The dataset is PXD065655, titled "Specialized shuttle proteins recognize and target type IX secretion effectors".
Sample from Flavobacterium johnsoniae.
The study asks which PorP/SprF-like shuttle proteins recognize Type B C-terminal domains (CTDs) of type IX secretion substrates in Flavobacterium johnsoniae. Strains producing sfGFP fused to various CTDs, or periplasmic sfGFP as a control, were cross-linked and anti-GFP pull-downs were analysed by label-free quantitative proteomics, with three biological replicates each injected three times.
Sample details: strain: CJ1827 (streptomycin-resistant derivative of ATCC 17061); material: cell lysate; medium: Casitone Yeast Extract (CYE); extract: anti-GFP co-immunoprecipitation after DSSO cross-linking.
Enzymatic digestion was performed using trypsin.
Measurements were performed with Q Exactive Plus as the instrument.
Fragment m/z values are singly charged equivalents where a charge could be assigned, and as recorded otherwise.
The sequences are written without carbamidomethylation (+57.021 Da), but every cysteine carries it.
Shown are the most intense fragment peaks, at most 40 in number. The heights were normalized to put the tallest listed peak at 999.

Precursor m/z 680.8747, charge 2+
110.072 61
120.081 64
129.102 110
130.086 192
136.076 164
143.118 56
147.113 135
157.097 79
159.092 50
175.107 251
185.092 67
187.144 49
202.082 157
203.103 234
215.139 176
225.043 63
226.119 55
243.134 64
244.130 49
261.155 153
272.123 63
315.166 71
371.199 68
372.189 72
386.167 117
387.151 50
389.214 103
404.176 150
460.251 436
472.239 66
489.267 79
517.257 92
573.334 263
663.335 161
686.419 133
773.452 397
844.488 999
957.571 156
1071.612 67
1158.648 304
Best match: TTSNIASLIAQNK
Est. probability: 99%
PTMs: none
Molecular formula: C57H101N17O21
Precursor mass error: -0.7 ppm
Bonds covered: 11 of 12
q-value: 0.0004
Protein's organism: Flavobacterium johnsoniae
Order taken from the database: none
Assignments:
110.072 61 ?
120.081 64 ?
129.102 110 y1-H2O
130.086 192 y1-NH3
136.076 164 ?
143.118 56 ?
147.113 135 y1
157.097 79 ?
159.092 50 ?
175.107 251 a2
185.092 67 b2-H2O
187.144 49 ?
202.082 157 internal-SN
203.103 234 b2
215.139 176 ?
225.043 63 ?
226.119 55 ?
243.134 64 ?
244.130 49 y2-NH3
261.155 153 y2
272.123 63 b3-H2O
315.166 71 internal-SNI
371.199 68 ?
372.189 72 y3-NH3
386.167 117 b4-H2O
387.151 50 b4-NH3
389.214 103 y3
404.176 150 b4
460.251 436 y4
472.239 66 ?
489.267 79 a5
517.257 92 b5
573.334 263 y5
663.335 161 ?
686.419 133 y6
773.452 397 y7
844.488 999 y8
957.571 156 y9
1071.612 67 y10
1158.648 304 y11